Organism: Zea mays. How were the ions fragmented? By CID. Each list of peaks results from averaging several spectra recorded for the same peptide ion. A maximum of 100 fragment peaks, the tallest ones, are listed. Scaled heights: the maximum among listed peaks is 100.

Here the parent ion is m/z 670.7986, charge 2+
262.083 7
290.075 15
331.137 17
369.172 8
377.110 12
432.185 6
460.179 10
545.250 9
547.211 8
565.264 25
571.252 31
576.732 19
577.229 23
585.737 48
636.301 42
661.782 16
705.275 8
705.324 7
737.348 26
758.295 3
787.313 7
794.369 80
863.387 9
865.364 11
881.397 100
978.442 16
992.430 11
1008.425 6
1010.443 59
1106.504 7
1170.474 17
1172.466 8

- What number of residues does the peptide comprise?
  Number of residues: 13.

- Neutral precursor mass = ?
  First m/z − 1.00728, then × 2: 1339.583 Da.

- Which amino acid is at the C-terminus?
  R (arginine).

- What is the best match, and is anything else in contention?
  GLC[+57.0215]ESGTAFDGAR
Estimated probability: 0.99

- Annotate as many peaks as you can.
  565.264: y5 | 636.301: y6 | 737.348: y7 | 794.369: y8 | 881.397: y9 | 1010.443: y10 | 1170.474: y11 | 585.737: y11(2+) | 331.137: b3 | 460.179: b4 | 547.211: b5 | 705.275: b7 | 863.387: y9-H2O | 992.430: y10-H2O | 576.732: y11-H2O(2+) | 577.229: y11-NH3(2+) | 758.295: b8-H2O | 432.185: a4 | 661.782: parent-H2O(2+) | 262.083: C[+57.0215]E-CO internal | 290.075: C[+57.0215]E internal | 377.110: C[+57.0215]ES internal